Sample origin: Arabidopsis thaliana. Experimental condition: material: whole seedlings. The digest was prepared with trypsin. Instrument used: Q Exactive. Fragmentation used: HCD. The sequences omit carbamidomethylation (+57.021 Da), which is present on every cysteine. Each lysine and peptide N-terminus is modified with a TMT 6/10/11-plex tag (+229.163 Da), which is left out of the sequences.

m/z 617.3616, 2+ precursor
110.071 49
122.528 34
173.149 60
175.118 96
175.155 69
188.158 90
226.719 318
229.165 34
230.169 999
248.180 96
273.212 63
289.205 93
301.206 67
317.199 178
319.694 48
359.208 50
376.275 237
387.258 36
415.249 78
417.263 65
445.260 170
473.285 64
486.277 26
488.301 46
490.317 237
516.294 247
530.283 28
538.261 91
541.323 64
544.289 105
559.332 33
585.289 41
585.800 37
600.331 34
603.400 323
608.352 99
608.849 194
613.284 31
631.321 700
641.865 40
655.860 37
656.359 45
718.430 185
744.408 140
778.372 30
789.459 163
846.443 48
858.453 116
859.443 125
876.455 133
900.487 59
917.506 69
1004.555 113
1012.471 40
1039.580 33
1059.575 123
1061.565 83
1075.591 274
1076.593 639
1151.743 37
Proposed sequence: SQADINK (confidence 99%)
Modified residues: only the fixed ones
Chemical formula: C47[13C]8H94N12[15N]2O17
Explained intensity: 57%
Bonds covered: 6 of 6
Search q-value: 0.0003
Observed mass: 1232.709 Da
Explained peaks: 376.275 [y1 +K] | 490.317 [y2 +N] | 603.400 [y3 +I] | 718.430 [y4 +D] | 789.459 [y5 +A] | 917.506 [y6 +Q] | 317.199 [b1 +S] | 445.260 [b2 +Q] | 516.294 [b3 +A] | 631.321 [b4 +D] | 744.408 [b5 +I] | 858.453 [b6 +N] | 473.285 [y2-NH3] | 900.487 [y6-NH3] | 289.205 [a1] | 417.263 [a2] | 488.301 [a3] | 608.352 [precursor-H2O++] | 608.849 [precursor-NH3++] | 230.169 [whole tag] | 859.443 [b6 isotope]